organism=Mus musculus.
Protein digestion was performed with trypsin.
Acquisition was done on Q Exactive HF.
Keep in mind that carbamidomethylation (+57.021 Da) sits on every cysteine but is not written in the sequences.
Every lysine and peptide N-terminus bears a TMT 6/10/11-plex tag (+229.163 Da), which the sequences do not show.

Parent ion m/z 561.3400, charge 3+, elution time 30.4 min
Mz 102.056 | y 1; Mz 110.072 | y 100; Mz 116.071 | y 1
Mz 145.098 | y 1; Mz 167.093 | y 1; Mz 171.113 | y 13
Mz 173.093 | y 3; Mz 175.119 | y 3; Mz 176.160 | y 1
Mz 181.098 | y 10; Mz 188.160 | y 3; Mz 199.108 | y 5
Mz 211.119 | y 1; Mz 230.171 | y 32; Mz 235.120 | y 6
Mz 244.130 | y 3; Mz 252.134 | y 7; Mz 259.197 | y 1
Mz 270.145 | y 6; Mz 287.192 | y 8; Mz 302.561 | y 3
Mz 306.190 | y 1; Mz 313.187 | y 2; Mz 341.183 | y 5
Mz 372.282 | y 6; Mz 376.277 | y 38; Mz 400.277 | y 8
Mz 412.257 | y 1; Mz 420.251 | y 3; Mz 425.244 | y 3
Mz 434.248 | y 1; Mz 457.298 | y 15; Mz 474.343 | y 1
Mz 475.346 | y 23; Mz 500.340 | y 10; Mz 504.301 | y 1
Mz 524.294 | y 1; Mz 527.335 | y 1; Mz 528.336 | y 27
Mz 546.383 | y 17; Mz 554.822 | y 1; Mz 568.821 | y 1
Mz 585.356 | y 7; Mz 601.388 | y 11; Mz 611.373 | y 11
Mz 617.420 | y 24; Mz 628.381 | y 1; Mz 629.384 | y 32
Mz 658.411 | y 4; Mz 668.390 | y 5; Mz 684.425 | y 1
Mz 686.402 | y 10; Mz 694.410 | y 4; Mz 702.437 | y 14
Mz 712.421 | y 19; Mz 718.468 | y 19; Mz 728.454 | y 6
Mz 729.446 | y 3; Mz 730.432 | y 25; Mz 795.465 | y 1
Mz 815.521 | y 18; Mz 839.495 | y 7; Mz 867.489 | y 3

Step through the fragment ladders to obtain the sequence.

Precursor at m/z 561.3400 and 3+, hence neutral mass 1680.998 Da.

Here is the y series, read from the C-terminus and starting from water plus a proton (19.018):
y1 376.277: +357.259 = K(+229.16)
y2 475.346: +99.069 = V
y3 546.383: +71.037 = A
y4 617.420: +71.037 = A
y5 718.468: +101.048 = T
y6 815.521: +97.053 = P
From the final y ion to the full peptide (MH+): 866.48 = a gap (residues unknown)

With a proton (1.007) as the starting point, the b ladder from the N-terminus reads:
b1 287.192: +286.185 = G with the terminal +229.16
b2 400.277: +113.085 = L/I
b3 457.298: +57.021 = G
b4 528.336: +71.038 = A
b5 629.384: +101.048 = T
b6 730.432: +101.048 = T
b7 867.489: +137.057 = H

The peptide matched here is GLGATTHPTAAVK; its mass is calculated as 1680.993 Da. The masses do not tell L from I, so that choice is not read from the ladders.

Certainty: confident
Matched peaks: 110.072 (imm(H)), 376.277 (y1), 629.384 (b5), 230.171 (whole tag), 528.336 (b4), 730.432 (b6), 617.420 (y4), 475.346 (y2), 712.421 (b6-H2O), 718.468 (y5), 815.521 (y6), 546.383 (y3), 457.298 (b3), 702.437 (a6), 171.113 (int. LG), 611.373 (b5-H2O), 601.388 (a5), 500.340 (a4), 181.098 (int. PT-H2O), 400.277 (b2), 287.192 (b1), 252.134 (int. PTA-H2O), 839.495 (a7), 372.282 (a2), 270.145 (int. PTA), 235.120 (int. HP), 199.108 (int. PT), 341.183 (int. PTAA), 867.489 (b7), 244.130 (int. TAA), 425.244 (b7-H2O++), 173.093 (int. AT), 434.248 (b7++), 524.294 (b9-H2O++), 145.098 (int. AT-CO), 568.821 (b10++), 259.197 (a1)